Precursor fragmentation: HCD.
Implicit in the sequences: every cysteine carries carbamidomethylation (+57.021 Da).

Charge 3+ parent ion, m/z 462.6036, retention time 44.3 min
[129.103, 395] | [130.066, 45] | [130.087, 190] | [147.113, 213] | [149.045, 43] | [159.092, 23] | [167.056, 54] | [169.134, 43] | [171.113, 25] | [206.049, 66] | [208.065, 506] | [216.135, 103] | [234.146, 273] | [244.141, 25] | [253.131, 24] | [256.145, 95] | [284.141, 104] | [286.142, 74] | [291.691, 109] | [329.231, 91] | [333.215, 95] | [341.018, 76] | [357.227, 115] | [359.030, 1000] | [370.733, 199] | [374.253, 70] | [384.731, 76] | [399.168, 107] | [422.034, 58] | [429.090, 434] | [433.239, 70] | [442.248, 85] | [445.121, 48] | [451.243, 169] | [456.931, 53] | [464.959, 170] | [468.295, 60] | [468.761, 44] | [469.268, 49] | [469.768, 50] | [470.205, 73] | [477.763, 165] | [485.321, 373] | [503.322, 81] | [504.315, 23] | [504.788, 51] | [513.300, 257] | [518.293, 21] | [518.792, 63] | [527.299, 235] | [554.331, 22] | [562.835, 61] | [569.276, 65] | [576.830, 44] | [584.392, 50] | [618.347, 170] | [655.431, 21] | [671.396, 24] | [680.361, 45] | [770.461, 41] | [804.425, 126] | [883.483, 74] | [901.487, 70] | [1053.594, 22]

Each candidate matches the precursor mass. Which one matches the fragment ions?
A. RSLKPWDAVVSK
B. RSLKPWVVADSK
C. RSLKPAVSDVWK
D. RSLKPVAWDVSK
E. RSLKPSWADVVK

Answer: A
Matches (b and y ions) = 19 for A, 12 for B, 11 for C, 13 for D and 8 for E.

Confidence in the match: 99%
Assignments:
- y1-H2O, 129.10
- y1-NH3, 130.09
- y1, 147.11
- imm(W), 159.09
- internal AV, 171.11
- y2-H2O, 216.14
- y2, 234.15
- b2, 244.14
- internal PW-CO, 256.15
- internal PW, 284.14
- internal DAV, 286.14
- b5++, 291.69
- a3, 329.23
- y3, 333.22
- b3, 357.23
- b6++, 384.73
- internal PWD, 399.17
- b7-H2O++, 433.24
- b7++, 442.25
- y8++, 451.24
- parent-NH3+++, 456.93
- b4-NH3, 468.30
- b8-H2O++, 468.76
- internal PWDA, 470.21
- b8++, 477.76
- b4, 485.32
- y5, 503.32
- b9-H2O++, 518.29
- b9++, 527.30
- y10-H2O++, 562.84
- internal PWDAV, 569.28
- b10++, 576.83
- y6, 618.35
- y7, 804.43
- b7, 883.48
- y8, 901.49
- b9, 1053.59